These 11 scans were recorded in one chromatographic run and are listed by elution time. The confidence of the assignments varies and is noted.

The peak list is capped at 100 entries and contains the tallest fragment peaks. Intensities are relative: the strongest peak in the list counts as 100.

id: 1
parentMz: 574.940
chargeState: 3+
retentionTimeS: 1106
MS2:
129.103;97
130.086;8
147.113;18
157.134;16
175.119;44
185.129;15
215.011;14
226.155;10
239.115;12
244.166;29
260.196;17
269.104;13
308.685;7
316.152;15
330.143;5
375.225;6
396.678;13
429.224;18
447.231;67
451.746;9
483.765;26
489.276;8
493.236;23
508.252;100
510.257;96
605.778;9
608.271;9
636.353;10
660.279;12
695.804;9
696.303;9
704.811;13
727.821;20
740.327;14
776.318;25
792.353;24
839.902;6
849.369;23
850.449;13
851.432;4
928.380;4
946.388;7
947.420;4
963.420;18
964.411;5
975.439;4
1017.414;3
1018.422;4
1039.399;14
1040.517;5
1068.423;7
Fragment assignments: y1 = 147.113, y2 = 244.166, y8 = 850.449, b8 = 776.318, b14 2+ = 704.811, b15 2+ = 740.327, y1-H2O = 129.103, y1-NH3 = 130.086, y2-H2O = 226.155, b13-H2O 2+ = 660.279, b14-H2O 2+ = 695.804, b14-NH3 2+ = 696.303
Matches:
#1 EDGRSSSGPPHETAAPK | fairly confident, 90%

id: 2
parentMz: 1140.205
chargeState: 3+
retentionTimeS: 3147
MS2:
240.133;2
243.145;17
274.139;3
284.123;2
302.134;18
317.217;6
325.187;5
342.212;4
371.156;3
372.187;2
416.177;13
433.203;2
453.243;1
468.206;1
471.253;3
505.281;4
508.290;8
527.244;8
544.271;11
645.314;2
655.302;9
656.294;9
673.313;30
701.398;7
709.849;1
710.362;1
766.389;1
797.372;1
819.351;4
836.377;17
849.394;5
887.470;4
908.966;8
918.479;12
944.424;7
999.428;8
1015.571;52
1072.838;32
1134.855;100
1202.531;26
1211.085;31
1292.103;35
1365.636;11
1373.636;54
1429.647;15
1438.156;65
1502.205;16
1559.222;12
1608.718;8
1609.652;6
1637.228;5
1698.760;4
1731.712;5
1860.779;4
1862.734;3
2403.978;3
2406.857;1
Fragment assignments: y3 = 317.217, y5 = 505.281, y7 = 701.398, y10 = 1015.571, y10 2+ = 508.290, y14 2+ = 709.849, y15 2+ = 766.389, y17 2+ = 908.966, y23 2+ = 1292.103, y24 2+ = 1373.636, y25 2+ = 1438.156, y26 2+ = 1502.205, y27 2+ = 1559.222, b3 = 302.134, b4 = 416.177, b5 = 544.271, b6 = 673.313, b7 = 836.377, b8 = 999.428, b15 2+ = 944.424, b20 2+ = 1202.531, y25-NH3 2+ = 1429.647, b3-H2O = 284.123, b5-NH3 = 527.244, b6-H2O = 655.302, b6-NH3 = 656.294, b7-NH3 = 819.351, a3 = 274.139, a6 = 645.314, internal-NK = 243.145, internal-VNK = 342.212, internal-NKE = 372.187, internal-VNKE = 471.253
Matches:
#1 SDVNKEYYTQNMEREISNSDGTRPVGMLGK | fairly confident, 90%

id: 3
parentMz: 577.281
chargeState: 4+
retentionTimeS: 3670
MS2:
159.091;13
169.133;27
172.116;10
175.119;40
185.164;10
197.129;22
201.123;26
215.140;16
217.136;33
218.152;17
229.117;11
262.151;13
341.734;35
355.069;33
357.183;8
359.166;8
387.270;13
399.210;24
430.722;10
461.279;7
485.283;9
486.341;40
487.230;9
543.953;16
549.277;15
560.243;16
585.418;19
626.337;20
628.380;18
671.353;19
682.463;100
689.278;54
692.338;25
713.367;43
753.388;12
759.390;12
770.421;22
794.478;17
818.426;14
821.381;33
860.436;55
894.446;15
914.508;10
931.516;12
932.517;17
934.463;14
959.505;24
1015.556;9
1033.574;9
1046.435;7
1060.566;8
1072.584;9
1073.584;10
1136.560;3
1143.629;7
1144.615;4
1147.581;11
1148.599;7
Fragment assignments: y2 = 218.152, y4 = 461.279, y7 = 818.426, y8 = 931.516, y9 = 1060.566, y10 = 1147.581, b5 = 560.243, b6 = 689.278, b9 = 1046.435, y2-NH3 = 201.123
Matches:
#1 RNDSSELEDLSELEDLKDAK | fairly confident, 90%

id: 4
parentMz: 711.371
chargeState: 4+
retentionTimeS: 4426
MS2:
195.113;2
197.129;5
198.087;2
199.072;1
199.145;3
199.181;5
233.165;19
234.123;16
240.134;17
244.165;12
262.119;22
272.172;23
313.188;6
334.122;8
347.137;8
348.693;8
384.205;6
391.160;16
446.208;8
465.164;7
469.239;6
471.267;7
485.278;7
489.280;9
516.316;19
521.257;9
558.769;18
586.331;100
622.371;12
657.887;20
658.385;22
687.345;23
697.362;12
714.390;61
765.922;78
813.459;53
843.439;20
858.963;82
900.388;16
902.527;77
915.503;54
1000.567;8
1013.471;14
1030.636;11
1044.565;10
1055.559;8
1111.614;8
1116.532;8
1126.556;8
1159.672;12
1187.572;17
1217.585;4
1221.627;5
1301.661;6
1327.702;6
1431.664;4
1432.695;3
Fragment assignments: y10 2+ = 622.371, y11 2+ = 657.887, y13 2+ = 765.922, y14 2+ = 858.963, y15 2+ = 915.503, y17 2+ = 1000.567, b3 = 313.188, b9 = 900.388, b10 = 1013.471, b11 = 1126.556, internal-PNSGI = 469.239, y11 2+ iso1 = 658.385
Matches:
#1 ALQECPNSGILWSEAVFLEARPQRK | fairly confident, 90%

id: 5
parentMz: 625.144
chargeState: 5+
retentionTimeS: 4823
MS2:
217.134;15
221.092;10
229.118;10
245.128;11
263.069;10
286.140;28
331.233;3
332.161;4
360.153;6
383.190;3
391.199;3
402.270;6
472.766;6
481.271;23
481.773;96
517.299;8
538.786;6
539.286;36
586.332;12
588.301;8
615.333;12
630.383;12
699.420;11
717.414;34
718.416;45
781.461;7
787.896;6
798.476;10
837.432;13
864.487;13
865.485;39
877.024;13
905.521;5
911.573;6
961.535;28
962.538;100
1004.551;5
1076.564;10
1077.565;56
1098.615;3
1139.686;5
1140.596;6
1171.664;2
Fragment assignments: y5 = 586.332, y6 = 699.420, y7 = 798.476, y8 = 911.573, y10 = 1139.686, y16 2+ = 877.024, y21 2+ = 1171.664, y21 3+ = 781.461, b2 = 221.092
Matches:
#1 GYSTEEIYNLAKPFGALKDILVLSSHKK | fairly confident, 90%
Likely also present: GIDPFSLDALAK [z=2] - b3 = 286.140, y3 = 331.233, y4 = 402.270, y5 = 517.299, y6 = 630.383, y7 = 717.414, y8 = 864.487, y9 = 961.535, y10 = 1076.564

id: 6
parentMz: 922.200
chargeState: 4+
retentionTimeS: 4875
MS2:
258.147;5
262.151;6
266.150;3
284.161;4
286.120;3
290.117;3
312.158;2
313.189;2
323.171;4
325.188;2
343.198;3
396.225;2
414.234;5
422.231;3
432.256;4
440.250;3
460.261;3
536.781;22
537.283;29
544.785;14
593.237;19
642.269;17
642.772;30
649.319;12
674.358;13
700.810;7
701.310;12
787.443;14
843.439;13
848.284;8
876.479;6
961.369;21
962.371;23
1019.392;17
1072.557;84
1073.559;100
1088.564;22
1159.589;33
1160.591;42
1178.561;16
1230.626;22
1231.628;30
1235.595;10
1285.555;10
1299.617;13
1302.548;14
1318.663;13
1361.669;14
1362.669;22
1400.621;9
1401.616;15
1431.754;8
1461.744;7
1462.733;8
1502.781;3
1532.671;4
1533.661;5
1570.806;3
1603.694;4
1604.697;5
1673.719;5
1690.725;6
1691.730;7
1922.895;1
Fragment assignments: y5 = 649.319, y7 = 876.479, y9 = 1088.564, y9 2+ = 544.785, b21 2+ = 1178.561, b23 2+ = 1299.617, y2-H2O = 258.147
Matches:
#1 GDGRQNLFSFDSEVQRLDFSGIEPDVKPFEEK | tentative, 60%
Likely also present: SMDHFDDIGPSVVMASPGMIQNGLSR [z=3] - y2 = 262.151, y4 = 432.256, y6 = 674.358, y7 = 787.443, b7 = 848.284, b8 = 961.369, y10 = 1072.557, y11 = 1159.589, y12 = 1230.626, y13 = 1361.669, b13 = 1400.621

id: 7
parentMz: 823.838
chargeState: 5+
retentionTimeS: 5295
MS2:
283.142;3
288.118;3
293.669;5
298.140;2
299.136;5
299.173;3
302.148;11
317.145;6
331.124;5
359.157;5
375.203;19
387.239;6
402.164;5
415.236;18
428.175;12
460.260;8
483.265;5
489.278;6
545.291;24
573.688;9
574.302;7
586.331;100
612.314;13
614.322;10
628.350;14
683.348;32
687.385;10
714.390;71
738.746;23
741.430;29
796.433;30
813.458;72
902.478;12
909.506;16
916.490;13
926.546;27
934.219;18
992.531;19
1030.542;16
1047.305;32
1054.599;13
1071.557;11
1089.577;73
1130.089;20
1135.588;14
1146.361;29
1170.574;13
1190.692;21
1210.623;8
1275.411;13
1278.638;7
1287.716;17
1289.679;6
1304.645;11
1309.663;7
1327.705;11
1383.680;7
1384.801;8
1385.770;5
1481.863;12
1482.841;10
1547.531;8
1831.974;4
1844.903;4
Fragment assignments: y5 = 483.265, y6 = 612.314, y7 = 683.348, y8 = 796.433, y9 = 909.506, y12 = 1190.692, y14 = 1384.801, y15 = 1481.863, y15 2+ = 741.430, b3 = 317.145, y6-NH3 2+ = 298.140, b3-H2O = 299.136, b4-H2O = 428.175
Matches:
#1 SQTEQTQPLSLSLKPDPLAHLSMMPPPPALLLAEAAHGK | tentative, 60%
Likely also present: NVPGFLPTNDLSQPTGFLAQPMK [z=3] - y5 = 574.302, b6 = 628.350, y6 = 687.385, y9 = 992.531, y10 = 1089.577

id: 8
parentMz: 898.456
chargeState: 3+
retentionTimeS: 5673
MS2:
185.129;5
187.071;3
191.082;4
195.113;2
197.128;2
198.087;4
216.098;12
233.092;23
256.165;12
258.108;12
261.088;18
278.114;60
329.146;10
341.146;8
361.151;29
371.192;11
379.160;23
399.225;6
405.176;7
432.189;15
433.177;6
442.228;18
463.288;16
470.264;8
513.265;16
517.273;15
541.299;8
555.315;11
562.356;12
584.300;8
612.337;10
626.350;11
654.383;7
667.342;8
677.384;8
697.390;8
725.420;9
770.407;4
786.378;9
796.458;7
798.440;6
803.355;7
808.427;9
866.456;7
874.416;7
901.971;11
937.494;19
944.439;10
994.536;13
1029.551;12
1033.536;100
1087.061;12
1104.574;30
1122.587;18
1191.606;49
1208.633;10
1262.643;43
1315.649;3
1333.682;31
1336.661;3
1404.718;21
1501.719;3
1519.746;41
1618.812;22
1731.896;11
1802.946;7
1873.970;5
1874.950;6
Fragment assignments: y4 = 463.288, y5 = 562.356, y6 = 677.384, y7 = 808.427, y9 = 1033.536, y9 2+ = 517.273, y10 = 1104.574, y11 = 1191.606, y12 = 1262.643, y13 = 1333.682, y13 2+ = 667.342, y14 = 1404.718, y15 = 1519.746, y16 = 1618.812, y17 = 1731.896, y17 2+ = 866.456, y18 = 1802.946, y18 2+ = 901.971, y19 = 1873.970, y19 2+ = 937.494, y21 2+ = 1029.551, y22 2+ = 1087.061, y23 2+ = 1122.587, y25 2+ = 1208.633, b2 = 278.114, b3 = 379.160, b2-NH3 = 261.088, b3-H2O = 361.151, b4-H2O = 432.189, b4-NH3 = 433.177, b8-NH3 = 803.355, internal-AL = 185.129, internal-AD = 187.071, internal-NT-H2O = 198.087, internal-NT = 216.098, internal-ALA = 256.165, internal-AAD = 258.108, internal-AADA = 329.146, internal-ADAL = 371.192, internal-ALVD = 399.225
Matches:
#1 YNTAADALAALVDAAASAPQMDVSKTK | confident, 99%

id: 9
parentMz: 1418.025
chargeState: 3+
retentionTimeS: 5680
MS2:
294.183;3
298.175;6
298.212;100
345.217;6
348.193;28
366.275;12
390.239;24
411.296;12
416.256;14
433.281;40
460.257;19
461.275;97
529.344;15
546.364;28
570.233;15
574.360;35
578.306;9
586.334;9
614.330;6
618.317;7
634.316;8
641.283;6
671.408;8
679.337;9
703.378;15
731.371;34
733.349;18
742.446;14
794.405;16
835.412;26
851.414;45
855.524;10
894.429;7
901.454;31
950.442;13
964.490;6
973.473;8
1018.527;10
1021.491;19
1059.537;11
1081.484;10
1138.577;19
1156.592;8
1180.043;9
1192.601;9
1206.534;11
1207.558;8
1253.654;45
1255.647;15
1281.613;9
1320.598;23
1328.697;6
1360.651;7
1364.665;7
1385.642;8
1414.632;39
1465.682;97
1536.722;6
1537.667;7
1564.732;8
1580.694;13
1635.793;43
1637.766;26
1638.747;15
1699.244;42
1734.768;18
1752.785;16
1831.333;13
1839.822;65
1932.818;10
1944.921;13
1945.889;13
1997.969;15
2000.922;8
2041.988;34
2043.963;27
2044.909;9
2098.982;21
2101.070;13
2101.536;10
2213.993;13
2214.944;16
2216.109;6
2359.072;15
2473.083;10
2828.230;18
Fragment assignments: y5 = 578.306, y8 = 835.412, y9 = 950.442, y10 = 1081.484, y12 = 1281.613, y14 = 1465.682, y14 2+ = 733.349, y15 = 1564.732, y16 = 1635.793, y19 = 1944.921, y20 = 2041.988, y20 2+ = 1021.491, y21 = 2098.982, y23 = 2359.072, y23 2+ = 1180.043, y27 2+ = 1414.632, y32 2+ = 1699.244, y33 2+ = 1734.768, y35 2+ = 1839.822, b3 = 298.212, b4 = 461.275, b5 = 574.360, b6 = 671.408, b8 = 855.524, y35-NH3 2+ = 1831.333, a4 = 433.281, a5 = 546.364, internal-LLY = 390.239
Matches:
#1 ALLYLPIAPEVEDPEENPYGPPPDAVPSSLMDEGASSEKK | fairly confident, 90%

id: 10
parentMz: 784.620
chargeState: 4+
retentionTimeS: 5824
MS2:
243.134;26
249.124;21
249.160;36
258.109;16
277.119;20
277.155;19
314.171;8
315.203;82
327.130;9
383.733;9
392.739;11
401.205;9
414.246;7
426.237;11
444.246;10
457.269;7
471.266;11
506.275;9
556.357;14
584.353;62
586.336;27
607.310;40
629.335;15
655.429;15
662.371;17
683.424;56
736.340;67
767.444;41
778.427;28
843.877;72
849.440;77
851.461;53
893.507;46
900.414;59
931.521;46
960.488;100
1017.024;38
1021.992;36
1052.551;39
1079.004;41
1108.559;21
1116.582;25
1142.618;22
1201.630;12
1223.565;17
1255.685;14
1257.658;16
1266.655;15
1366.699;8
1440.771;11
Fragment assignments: y3 = 315.203, y4 = 444.246, y5 = 607.310, y7 = 849.440, y10 = 1223.565, b2 = 277.155, b14 2+ = 843.877, b15 2+ = 900.414, y4-H2O = 426.237, a2 = 249.160
Matches:
#1 YLTSEAEDHHQLFDLIENMLEYEPAK | fairly confident, 90%

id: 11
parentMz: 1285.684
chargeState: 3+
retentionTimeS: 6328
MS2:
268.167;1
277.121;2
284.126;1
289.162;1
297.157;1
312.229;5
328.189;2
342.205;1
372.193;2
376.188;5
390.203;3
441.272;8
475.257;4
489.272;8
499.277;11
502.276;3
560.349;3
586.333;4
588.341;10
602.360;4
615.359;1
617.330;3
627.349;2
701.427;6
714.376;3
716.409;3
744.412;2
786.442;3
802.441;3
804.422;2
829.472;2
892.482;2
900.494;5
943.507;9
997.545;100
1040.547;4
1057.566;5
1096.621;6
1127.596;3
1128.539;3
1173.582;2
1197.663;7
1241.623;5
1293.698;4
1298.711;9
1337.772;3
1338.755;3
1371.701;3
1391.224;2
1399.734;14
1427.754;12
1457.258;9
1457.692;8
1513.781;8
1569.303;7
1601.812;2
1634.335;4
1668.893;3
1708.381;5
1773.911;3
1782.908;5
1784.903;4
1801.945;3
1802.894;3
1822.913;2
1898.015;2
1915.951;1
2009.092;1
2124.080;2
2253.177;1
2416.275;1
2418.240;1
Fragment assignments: y2 = 289.162, y4 = 502.276, y5 = 615.359, y6 = 716.409, y8 = 900.494, y9 = 997.545, y9 2+ = 499.277, y10 = 1096.621, y11 = 1197.663, y12 = 1298.711, y13 = 1427.754, y13 2+ = 714.376, y21 = 2416.275, y23 2+ = 1293.698, y25 2+ = 1399.734, y27 2+ = 1513.781, b3 = 312.229, b4 = 441.272, b5 = 588.341, b6 = 701.427, b9 = 1057.566, y25-NH3 2+ = 1391.224, y28-NH3 2+ = 1569.303, b9-NH3 = 1040.547, b24-NH3 2+ = 1371.701, a5 = 560.349, internal-EF = 277.121, internal-PDA = 284.126, internal-VVE = 328.189, internal-DLI = 342.205, internal-EFL-H2O = 372.193, internal-VEF = 376.188, internal-EFL = 390.203, internal-VVEF = 475.257, internal-VEFL = 489.272
Matches:
#1 IVVEFLQNNPDAVYEDLINKIETTVPPSTINVNR | fairly confident, 90%

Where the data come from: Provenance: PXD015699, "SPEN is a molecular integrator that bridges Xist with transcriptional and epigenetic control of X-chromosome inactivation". The sample originates from Mus musculus. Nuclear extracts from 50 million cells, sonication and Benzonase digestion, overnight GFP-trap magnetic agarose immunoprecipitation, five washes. Conditions of this sample: material: nuclear extract; extract: GFP-trap immunoprecipitate. Enzyme used for proteolysis: trypsin. Instrument: Q Exactive HF-X (fragmentation by HCD).